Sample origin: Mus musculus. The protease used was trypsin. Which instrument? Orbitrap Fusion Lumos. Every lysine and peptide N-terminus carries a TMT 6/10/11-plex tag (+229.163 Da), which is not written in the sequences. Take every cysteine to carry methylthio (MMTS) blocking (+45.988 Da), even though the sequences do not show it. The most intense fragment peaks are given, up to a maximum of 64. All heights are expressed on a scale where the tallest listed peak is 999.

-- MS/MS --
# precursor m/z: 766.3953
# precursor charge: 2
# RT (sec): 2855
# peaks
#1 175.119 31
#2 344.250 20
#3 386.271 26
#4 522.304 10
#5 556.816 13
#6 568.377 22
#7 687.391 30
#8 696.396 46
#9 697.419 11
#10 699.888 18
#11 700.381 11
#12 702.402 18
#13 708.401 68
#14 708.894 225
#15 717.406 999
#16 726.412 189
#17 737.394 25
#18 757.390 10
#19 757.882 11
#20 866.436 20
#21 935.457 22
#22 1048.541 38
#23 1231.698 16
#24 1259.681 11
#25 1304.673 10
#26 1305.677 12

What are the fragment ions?
  175.119 y1 +R
  522.304 y4 +LSF
  737.394 y6 +SQ
  866.436 y7 +E
  386.271 b1 +R
  935.457 y8-98
  1048.541 y9-98
  568.377 b3-98
  697.419 b4-98
  556.816 b8-98(2+)
  717.406 precursor-98(2+)
  757.390 precursor-18(2+)
  757.882 precursor-17(2+)

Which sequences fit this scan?
RLS[+79.9663]ESQLSFR
Certainty: confident, 99%

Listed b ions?
b1.

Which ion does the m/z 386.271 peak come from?
That's b1 at m/z 386.271, in other words the first residue (R), charge 1+.

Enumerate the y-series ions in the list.
y1, y4, y6 and y7.

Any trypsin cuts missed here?
1 skipped, after R1.